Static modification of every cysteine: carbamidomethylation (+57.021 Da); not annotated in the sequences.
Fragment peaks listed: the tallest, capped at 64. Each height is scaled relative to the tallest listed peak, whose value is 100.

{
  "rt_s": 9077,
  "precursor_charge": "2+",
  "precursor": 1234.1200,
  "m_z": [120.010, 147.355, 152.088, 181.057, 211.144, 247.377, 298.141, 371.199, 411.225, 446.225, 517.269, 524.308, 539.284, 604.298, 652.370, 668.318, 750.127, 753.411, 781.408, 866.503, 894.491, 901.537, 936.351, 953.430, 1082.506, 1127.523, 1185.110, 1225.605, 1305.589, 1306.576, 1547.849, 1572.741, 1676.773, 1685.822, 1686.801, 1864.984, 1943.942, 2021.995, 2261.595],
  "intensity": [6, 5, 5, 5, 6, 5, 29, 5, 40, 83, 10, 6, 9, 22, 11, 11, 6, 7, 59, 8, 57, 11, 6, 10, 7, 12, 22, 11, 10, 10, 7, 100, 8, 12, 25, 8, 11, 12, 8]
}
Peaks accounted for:
mz,ion
446.225,y4+
517.269,y5+ +A
604.298,y6+ +S
953.430,y8+ +YW
1305.589,y11+ +SHQ
1572.741,y14+ +PGL
1685.822,y15+ +L
211.144,b2+ +LP
411.225,b4+ +AE
524.308,b5+ +L
652.370,b6+ +Q
781.408,b7+ +E
894.491,b8+ +L
753.411,a7+
866.503,a8+
298.141,internal PAE
539.284,internal PAELQ
Candidates:
- LPAELQELPGLSHQYWSAPSDK isolated at M+1 (0.90)
Molecular formula: C112H168N28O35 | Calculated mass: 2465.2227 Da | Bonds covered: 11 of 21 | From protein: DNA repair nuclease/redox regulator APEX1 (APEX1, P27695) | Residues: 104-125 | Protein's organism: Homo sapiens | Measured neutral mass: 2466.225 Da (M+1 peak) | Order not fixed by the main ion series: L1-P2, A3-E4, P9-L11, S12-Q14, Y15-W16, P19-K22

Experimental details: Sample origin: Homo sapiens. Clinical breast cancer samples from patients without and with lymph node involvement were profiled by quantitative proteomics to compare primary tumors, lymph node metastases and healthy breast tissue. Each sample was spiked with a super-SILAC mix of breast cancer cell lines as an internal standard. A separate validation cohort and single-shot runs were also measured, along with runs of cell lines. Recorded for this sample: strain: MCF7; material: cell line. Proteins were proteolysed with trypsin. Fragmented using HCD.